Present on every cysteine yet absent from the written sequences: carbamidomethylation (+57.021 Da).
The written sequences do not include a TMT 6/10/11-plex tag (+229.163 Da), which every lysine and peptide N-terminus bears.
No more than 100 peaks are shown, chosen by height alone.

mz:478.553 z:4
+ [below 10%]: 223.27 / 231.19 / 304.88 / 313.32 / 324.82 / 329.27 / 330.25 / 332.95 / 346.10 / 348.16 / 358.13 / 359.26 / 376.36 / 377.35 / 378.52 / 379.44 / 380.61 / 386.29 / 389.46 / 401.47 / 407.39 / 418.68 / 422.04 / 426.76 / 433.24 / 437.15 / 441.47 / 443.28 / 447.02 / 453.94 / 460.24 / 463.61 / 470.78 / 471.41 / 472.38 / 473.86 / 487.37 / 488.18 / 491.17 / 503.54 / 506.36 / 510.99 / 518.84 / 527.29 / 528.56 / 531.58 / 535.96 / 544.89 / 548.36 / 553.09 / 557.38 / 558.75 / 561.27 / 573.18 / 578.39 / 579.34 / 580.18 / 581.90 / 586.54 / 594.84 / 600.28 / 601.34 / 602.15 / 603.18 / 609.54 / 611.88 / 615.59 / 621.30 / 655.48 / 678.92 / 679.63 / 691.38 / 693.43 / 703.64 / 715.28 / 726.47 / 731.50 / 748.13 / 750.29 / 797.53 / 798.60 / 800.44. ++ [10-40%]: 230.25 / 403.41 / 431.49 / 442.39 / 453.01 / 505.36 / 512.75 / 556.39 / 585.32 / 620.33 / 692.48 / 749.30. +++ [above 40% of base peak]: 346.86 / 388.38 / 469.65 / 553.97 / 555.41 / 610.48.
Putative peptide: VILHLKEDEK
Conf.: 0.99
Modified residues: only the fixed ones
Formula: C79[13C]12H154N17[15N]3O23
Monoisotopic mass: 1910.1809 Da
Explained intensity: 76%
Bonds covered: 9 of 9
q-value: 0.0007
Protein match: Endoplasmin (PAPYR_2601, A0ABQ8UPP2)
Protein positions: 197-206
Observed mass: 1910.183 Da
Fragment annotation: 376.36 y1, 505.36 y2, 620.33 y3, 749.30 y4, 553.97 y5++, 610.48 y6++, 678.92 y7++, 453.01 y7+++, 329.27 b1, 442.39 b2, 555.41 b3, 692.48 b4, 346.86 b4++, 403.41 b5++, 581.90 b6++, 388.38 b6+++, 431.49 b7+++, 469.65 b8+++, 512.75 b9+++, 487.37 y2-H2O, 601.34 y6-H2O++, 377.35 y1 13C, 443.28 b2 13C, 488.18 y2-H2O 13C, 506.36 y2 13C, 556.39 b3 13C, 621.30 y3 13C, 693.43 b4 13C, 750.29 y4 13C

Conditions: The sample is from Paratrimastix pyriformis. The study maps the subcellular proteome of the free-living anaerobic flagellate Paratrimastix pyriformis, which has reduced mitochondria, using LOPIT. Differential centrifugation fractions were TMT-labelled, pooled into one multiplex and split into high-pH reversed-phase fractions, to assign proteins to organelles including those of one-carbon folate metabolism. Sample conditions: material: cells; tmt channels: differential centrifugation subcellular fractions (LOPIT). The digest was prepared with trypsin. The fragmentation method was CID, and the measurements were made on Orbitrap Fusion. Fragment tolerance: 0.5 m/z.